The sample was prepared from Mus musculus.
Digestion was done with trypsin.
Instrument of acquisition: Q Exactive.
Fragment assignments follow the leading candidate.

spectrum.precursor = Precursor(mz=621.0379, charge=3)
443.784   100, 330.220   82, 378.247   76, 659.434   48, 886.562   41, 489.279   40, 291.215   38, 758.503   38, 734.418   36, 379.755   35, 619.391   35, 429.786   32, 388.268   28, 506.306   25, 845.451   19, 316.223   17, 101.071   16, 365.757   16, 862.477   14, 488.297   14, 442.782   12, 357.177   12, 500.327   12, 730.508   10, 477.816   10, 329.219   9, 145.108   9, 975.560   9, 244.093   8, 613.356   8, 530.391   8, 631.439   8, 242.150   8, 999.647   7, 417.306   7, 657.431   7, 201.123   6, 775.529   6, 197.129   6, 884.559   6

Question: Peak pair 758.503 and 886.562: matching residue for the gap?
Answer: Spacing 128.059 -> glutamine (Q), residue mass 128.059.

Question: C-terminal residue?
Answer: Lysine [K].

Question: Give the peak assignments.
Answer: 101.07 is immonium Q, 145.11 is intact tag, 242.15 is int. QL, 244.09 is int. QD, 291.22 is y1, 330.22 is b3^2+, 357.18 is int. EVQ, 378.25 is y2, 379.76 is b4^2+, 417.31 is b1, 443.78 is b5^2+, 488.30 is y3-H2O, 489.28 is y3-NH3, 500.33 is b6^2+, 506.31 is y3, 530.39 is b2, 613.36 is b8-NH3^2+, 619.39 is y4, 631.44 is a3, 659.43 is b3, 730.51 is a4, 734.42 is y5, 758.50 is b4, 845.45 is y6-NH3, 862.48 is y6, 886.56 is b5, 975.56 is y7, 999.65 is b6

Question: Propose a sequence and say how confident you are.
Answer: (+144.10)-K(+144.10)LEVQLQDLQSK(+144.10)
Confidence in the match: 0.90

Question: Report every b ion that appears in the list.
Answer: b1, b2, b3, b4, b5 and b6.

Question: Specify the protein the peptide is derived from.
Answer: Myosin-11 (Myh11, O08638), residues 1256 to 1267.

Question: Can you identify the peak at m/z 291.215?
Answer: What appears at m/z 291.215 is y1, namely the last residue (K), charge 1+.